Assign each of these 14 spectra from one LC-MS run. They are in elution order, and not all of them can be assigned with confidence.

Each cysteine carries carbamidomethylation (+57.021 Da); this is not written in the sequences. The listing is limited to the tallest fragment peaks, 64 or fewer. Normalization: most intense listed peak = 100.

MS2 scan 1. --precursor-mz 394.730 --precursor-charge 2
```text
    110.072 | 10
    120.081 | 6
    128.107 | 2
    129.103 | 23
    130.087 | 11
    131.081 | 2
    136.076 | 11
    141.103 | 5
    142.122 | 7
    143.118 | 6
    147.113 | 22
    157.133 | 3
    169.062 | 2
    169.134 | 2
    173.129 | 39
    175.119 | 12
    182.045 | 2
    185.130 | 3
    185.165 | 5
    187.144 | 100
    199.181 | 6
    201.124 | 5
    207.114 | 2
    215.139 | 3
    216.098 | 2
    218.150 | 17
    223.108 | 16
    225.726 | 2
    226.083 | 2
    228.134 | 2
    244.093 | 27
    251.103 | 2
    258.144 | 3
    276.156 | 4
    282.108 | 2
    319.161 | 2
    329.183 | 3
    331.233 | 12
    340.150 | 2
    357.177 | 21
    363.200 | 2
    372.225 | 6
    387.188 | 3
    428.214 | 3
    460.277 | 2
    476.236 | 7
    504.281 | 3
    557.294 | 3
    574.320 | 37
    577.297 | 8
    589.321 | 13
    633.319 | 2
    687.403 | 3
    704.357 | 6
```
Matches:
1. TINELAK (99%)
Peaks accounted for:
147.11 y1
218.15 y2
331.23 y3
460.28 y4
574.32 y5
687.40 y6
215.14 b2
329.18 b3
129.10 y1-H2O
130.09 y1-NH3
201.12 y2-NH3
557.29 y5-NH3
187.14 a2
157.13 LA-CO internal
185.13 LA internal
216.10 NE-CO internal
226.08 NE-H2O internal
228.13 IN internal
244.09 NE internal
357.18 INE internal
428.21 NELA internal
Probably co-isolated: LISYAEGKGDK (3+, m/z 394.21): y3 319.16, y5 504.28, y6 633.32, y7 704.36

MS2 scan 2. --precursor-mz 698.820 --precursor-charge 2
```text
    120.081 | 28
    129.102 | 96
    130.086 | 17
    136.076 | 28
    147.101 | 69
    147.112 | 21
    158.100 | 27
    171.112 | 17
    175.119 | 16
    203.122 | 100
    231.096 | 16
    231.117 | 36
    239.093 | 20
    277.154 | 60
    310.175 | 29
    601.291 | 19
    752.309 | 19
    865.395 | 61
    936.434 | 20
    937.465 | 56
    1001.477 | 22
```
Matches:
1. MVTEALEAM[Oxidation]EEK (90%)
Peaks accounted for:
147.11 y1
752.31 y6
865.40 y7
936.43 y8
231.12 b2
129.10 y1-H2O
130.09 y1-NH3
1001.48 y9-CH4SO
203.12 a2

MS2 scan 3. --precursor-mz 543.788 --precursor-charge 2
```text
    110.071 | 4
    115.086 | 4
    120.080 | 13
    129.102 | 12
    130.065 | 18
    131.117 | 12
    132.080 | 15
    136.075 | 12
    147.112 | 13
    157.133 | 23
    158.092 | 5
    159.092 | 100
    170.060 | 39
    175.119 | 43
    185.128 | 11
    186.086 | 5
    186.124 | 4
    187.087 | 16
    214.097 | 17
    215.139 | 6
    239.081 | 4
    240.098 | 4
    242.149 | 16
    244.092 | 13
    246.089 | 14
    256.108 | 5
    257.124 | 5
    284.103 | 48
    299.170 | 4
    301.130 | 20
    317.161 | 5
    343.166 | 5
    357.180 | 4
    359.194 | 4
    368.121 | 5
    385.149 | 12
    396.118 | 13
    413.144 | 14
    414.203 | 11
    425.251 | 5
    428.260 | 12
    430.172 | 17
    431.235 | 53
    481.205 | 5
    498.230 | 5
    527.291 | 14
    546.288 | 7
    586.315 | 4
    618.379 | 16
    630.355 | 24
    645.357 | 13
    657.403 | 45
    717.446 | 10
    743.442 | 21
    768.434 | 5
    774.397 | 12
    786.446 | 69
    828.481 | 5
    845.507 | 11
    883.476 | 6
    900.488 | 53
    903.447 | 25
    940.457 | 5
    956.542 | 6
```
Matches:
1. WNEIIGQAR (99%)
Peaks accounted for:
175.12 y1
431.24 y4
657.40 y6
786.45 y7
900.49 y8
301.13 b2
430.17 b3
158.09 y1-NH3
527.29 y5-NH3
768.43 y7-H2O
284.10 b2-NH3
413.14 b3-NH3
186.09 GQ internal
244.09 NE internal
257.12 GQA internal
299.17 IGQ internal
159.09 Imm-W

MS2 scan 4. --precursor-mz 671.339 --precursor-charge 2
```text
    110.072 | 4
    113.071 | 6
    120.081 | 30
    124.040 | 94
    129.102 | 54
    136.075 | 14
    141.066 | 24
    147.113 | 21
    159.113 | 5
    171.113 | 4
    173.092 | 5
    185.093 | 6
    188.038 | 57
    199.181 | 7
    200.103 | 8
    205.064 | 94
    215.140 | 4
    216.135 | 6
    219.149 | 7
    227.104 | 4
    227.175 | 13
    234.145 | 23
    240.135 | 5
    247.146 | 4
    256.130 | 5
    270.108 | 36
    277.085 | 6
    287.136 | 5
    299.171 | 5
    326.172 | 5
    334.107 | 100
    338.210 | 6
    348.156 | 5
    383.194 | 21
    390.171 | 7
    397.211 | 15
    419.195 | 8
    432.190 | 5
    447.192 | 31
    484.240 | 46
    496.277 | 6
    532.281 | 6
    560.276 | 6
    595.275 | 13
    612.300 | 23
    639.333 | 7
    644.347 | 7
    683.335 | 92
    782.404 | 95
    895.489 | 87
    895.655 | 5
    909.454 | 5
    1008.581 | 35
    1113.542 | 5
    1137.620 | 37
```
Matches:
1. GM[Oxidation]ELLVAQSYSK (99%)
Peaks accounted for:
147.11 y1
234.15 y2
397.21 y3
484.24 y4
612.30 y5
683.34 y6
782.40 y7
895.49 y8
1008.58 y9
1137.62 y10
205.06 b2
334.11 b3
447.19 b4
560.28 b5
129.10 y1-H2O
216.14 y2-H2O
595.28 y5-NH3
383.19 y7-NH3 2+
496.28 y9-NH3 2+
141.07 b2-CH4SO
270.11 b3-CH4SO
419.20 a4
532.28 a5
171.11 VA internal
199.18 LL-CO internal
200.10 AQ internal
227.18 LL internal
277.09 M[Oxidation]E internal
287.14 AQS internal
299.17 VAQ internal
390.17 M[Oxidation]EL internal
136.08 Imm-Y

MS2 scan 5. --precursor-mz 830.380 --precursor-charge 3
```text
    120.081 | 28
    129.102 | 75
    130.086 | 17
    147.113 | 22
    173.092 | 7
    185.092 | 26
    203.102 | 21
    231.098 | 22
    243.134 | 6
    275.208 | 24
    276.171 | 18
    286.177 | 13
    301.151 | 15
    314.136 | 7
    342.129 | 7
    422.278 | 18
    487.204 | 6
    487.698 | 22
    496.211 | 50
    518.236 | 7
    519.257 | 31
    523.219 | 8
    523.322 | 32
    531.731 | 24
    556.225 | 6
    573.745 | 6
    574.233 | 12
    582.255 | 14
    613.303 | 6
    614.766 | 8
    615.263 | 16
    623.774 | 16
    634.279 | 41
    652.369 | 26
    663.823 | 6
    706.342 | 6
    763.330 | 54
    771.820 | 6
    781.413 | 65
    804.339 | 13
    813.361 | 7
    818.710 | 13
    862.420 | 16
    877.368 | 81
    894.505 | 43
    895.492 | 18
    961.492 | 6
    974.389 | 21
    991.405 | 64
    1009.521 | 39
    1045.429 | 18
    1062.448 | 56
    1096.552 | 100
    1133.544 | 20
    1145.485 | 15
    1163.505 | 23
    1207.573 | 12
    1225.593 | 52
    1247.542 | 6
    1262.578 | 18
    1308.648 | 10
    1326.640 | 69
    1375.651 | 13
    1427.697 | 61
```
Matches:
1. KGDFADENNATTESDIEETFKK (99%)
Peaks accounted for:
147.11 y1
275.21 y2
422.28 y3
523.32 y4
652.37 y5
781.41 y6
894.51 y7
1009.52 y8
1096.55 y9
1225.59 y10
613.30 y10 2+
1326.64 y11
663.82 y11 2+
1427.70 y12
301.15 b3
519.26 b5
634.28 b6
763.33 b7
877.37 b8
991.41 b9
496.21 b9 2+
1062.45 b10
531.73 b10 2+
1163.51 b11
582.26 b11 2+
129.10 y1-H2O
130.09 y1-NH3
1207.57 y10-H2O
1308.65 y11-H2O
974.39 b9-NH3
487.20 b9-H2O 2+
487.70 b9-NH3 2+
1045.43 b10-NH3
523.22 b10-NH3 2+
1145.49 b11-H2O
573.75 b11-NH3 2+
1247.54 b12-NH3
623.77 b12-H2O 2+
185.09 TT-H2O internal
203.10 TT internal
231.10 TE internal
243.13 IE internal
276.17 FK internal
120.08 Imm-F
Probably co-isolated: TAIIEGDVVGGTCVNR (2+, m/z 830.92): b2 173.09, b3 286.18, y8 862.42, y9 961.49, y11 1133.54, y12 1262.58

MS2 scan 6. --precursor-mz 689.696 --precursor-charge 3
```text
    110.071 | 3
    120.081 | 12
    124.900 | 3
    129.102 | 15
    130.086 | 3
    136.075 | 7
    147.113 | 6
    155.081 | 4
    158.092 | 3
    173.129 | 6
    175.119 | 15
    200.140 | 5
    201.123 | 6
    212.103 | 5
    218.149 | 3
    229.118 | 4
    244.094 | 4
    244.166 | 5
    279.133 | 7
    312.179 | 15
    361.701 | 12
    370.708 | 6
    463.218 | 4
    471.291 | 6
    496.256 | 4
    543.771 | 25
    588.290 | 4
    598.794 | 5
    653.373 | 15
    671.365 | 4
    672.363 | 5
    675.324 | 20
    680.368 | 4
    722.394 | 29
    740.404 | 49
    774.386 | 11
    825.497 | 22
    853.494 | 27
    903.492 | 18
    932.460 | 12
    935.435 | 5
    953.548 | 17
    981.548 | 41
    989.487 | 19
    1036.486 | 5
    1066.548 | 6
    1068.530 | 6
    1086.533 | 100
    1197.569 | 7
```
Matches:
1. GGRPTLASIQPGGTVSFEHR (99%)
Peaks accounted for:
175.12 y1
312.18 y2
588.29 y4
675.32 y5
774.39 y6
932.46 y8
989.49 y9
1086.53 y10
543.77 y10 2+
653.37 b7
740.40 b8
370.71 b8 2+
853.49 b9
981.55 b10
158.09 y1-NH3
1068.53 y10-H2O
1197.57 y11-NH3
598.79 y11-H2O 2+
722.39 b8-H2O
361.70 b8-H2O 2+
825.50 a9
953.55 a10
155.08 PG internal
173.13 SI-CO internal
201.12 SI internal
212.10 PGG internal
463.22 VSFE internal
110.07 Imm-H
120.08 Imm-F

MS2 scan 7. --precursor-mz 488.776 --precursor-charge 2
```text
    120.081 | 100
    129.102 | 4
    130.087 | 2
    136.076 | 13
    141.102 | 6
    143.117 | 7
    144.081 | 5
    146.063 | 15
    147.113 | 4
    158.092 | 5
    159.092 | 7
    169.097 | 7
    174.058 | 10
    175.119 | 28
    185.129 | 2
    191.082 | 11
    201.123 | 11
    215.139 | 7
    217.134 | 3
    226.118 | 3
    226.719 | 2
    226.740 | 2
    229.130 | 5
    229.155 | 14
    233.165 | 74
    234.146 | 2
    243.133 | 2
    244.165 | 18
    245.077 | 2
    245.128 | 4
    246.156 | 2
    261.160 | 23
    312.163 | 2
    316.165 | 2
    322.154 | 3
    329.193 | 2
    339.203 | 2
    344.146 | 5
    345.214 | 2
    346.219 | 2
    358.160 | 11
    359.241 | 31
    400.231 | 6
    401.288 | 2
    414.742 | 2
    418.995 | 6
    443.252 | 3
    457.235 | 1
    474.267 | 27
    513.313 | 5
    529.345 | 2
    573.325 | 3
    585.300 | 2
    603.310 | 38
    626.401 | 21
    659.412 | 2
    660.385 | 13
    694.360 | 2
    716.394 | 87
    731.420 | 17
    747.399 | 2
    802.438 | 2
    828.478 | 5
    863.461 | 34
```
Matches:
1. LFLEDIAR (98%)
Peaks accounted for:
175.12 y1
246.16 y2
359.24 y3
474.27 y4
603.31 y5
716.39 y6
863.46 y7
261.16 b2
802.44 b7
158.09 y1-NH3
229.13 y2-NH3
585.30 y5-H2O
233.17 a2
185.13 IA internal
215.14 LE-CO internal
243.13 LE internal
245.08 ED internal
358.16 LED internal
120.08 Imm-F

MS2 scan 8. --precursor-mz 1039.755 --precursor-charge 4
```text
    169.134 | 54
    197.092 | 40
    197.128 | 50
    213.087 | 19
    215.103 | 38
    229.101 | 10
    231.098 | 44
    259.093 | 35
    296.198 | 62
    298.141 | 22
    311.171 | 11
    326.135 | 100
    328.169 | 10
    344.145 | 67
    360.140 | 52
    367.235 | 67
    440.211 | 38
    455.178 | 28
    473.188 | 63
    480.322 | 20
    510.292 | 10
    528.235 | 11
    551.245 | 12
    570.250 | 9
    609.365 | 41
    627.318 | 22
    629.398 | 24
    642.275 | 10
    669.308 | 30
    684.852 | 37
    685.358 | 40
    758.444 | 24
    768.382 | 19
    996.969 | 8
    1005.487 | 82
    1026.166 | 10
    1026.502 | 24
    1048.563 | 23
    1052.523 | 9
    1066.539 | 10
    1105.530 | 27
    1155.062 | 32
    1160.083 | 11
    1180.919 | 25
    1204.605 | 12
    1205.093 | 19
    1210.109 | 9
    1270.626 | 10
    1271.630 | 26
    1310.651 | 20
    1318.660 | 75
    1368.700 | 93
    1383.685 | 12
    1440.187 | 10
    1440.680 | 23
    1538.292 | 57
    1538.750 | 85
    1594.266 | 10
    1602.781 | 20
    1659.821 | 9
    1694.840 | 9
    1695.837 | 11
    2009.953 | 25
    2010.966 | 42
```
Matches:
1. [Acetyl]-ATEEPVVAIEPVNEPMVVAEPATEENPPAETDEPKKEK (90%)
Peaks accounted for:
629.40 y5
758.44 y6
1271.63 y11
1368.70 y12
684.85 y12 2+
2009.95 y18
1005.49 y18 2+
1105.53 y20 2+
1155.06 y21 2+
1204.61 y22 2+
1318.66 y24 2+
1440.19 y26 2+
1602.78 y29 2+
1694.84 y31 2+
215.10 b2
344.15 b3
473.19 b4
570.25 b5
669.31 b6
768.38 b7
627.32 y11-H2O 2+
996.97 y18-NH3 2+
1594.27 y29-NH3 2+
197.09 b2-H2O
326.14 b3-H2O
455.18 b4-H2O
169.13 PV-CO internal
197.13 PV internal
213.09 TE-H2O internal
229.10 PM internal
231.10 TE internal
259.09 EE internal
296.20 PVV internal
298.14 AEP internal
311.17 PVN internal
328.17 PMV internal
360.14 TEE internal
367.24 PVVA internal
480.32 PVVAI internal
609.37 PVVAIE internal
642.28 PATEEN internal
685.36 y12 2+ iso1
1440.68 y26 2+ iso1
2010.97 y18 iso1

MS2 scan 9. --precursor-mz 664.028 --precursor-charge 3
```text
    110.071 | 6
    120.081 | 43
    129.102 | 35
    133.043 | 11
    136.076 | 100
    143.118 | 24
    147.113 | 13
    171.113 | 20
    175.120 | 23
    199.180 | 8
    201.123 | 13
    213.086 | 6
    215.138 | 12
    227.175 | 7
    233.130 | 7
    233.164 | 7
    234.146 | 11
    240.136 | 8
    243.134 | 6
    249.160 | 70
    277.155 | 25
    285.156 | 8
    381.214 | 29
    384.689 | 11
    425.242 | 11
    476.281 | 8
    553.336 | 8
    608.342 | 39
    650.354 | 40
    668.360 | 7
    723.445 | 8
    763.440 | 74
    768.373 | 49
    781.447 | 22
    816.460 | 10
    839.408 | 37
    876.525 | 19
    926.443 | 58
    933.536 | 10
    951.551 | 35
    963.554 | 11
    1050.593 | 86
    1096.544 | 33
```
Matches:
1. EVKPDVLLGLSACGGLFSK (99%)
Peaks accounted for:
147.11 y1
234.15 y2
381.21 y3
608.34 y6
768.37 y7
384.69 y7 2+
839.41 y8
926.44 y9
1096.54 y11
668.36 b6
781.45 b7
951.55 b9
476.28 b9 2+
129.10 y1-H2O
650.35 b6-H2O
763.44 b7-H2O
876.53 b8-H2O
933.54 b9-H2O
201.12 a2
143.12 LG-CO internal
171.11 LG internal
199.18 LL-CO internal
213.09 PD internal
227.18 LL internal
425.24 PDVL internal
120.08 Imm-F
133.04 Imm-C(cam)

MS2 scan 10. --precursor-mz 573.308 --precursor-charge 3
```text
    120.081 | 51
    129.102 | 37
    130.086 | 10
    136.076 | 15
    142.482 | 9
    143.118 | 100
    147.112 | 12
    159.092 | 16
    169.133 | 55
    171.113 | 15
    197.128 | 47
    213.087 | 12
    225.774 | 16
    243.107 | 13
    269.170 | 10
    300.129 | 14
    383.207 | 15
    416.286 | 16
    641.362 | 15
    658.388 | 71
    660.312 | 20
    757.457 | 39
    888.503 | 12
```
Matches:
1. AVPVWYNMVNQGLVK (90%)
Peaks accounted for:
147.11 y1
416.29 y4
658.39 y6
757.46 y7
888.50 y8
171.11 b2
129.10 y1-H2O
130.09 y1-NH3
641.36 y6-NH3
143.12 a2
169.13 VP-CO internal
197.13 VP internal
243.11 NQ internal
300.13 NQG internal
383.21 PVW internal
660.31 PVWYN internal
136.08 Imm-Y
159.09 Imm-W

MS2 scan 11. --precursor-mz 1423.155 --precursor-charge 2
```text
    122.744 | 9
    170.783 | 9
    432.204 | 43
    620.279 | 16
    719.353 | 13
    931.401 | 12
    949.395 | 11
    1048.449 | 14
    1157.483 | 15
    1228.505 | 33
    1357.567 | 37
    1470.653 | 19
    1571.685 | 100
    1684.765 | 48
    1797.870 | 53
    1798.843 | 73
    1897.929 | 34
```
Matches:
1. YAEDLDNQVLITLEAYCDVSTPCR (90%)
Peaks accounted for:
432.20 y3
620.28 y5
719.35 y6
1157.48 y9
1228.51 y10
1357.57 y11
1470.65 y12
1571.69 y13
1684.77 y14
1797.87 y15
949.40 b8
1048.45 b9

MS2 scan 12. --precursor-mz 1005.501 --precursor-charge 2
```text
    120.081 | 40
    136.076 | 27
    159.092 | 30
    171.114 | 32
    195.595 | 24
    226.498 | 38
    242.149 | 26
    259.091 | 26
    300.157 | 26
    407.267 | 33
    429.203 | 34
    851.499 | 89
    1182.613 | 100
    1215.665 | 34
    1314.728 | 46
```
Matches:
1. VAEEWNVEAMPTFVFIK (90%)
Peaks accounted for:
407.27 y3
851.50 y7
1182.61 y10
171.11 b2
300.16 b3
429.20 b4
259.09 EE internal
120.08 Imm-F
159.09 Imm-W

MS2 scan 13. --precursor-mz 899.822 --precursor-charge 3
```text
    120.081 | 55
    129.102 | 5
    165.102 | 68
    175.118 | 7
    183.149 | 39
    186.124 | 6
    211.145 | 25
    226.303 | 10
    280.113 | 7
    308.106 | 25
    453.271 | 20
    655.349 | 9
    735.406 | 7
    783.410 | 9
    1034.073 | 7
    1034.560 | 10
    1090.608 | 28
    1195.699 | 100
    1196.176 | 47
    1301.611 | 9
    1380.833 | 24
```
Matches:
1. FCPILEMAQVQGKPVELQDLLLR (90%)
Peaks accounted for:
175.12 y1
1195.70 y10
1380.83 y12
1034.07 y18 2+
1090.61 y19 2+
308.11 b2
280.11 a2
183.15 PI-CO internal
186.12 GK internal
211.15 PI internal
453.27 PILE internal
655.35 PILEMA internal
120.08 Imm-F

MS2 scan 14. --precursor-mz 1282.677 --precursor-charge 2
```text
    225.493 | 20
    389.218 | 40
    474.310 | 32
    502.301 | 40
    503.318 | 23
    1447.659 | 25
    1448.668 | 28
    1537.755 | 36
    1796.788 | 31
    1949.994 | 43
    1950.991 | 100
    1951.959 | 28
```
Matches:
1. FAIGLLPAMLGGQSYVEAQDGISVK (60%)
Peaks accounted for:
503.32 y5
1537.76 y15
389.22 b4
502.30 b5
474.31 a5

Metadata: The biological material was derived from Solanum lycopersicum. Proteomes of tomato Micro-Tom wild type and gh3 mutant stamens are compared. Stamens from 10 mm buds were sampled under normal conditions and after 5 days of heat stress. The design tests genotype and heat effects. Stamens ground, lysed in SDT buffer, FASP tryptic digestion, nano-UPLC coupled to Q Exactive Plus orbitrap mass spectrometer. Protease: trypsin.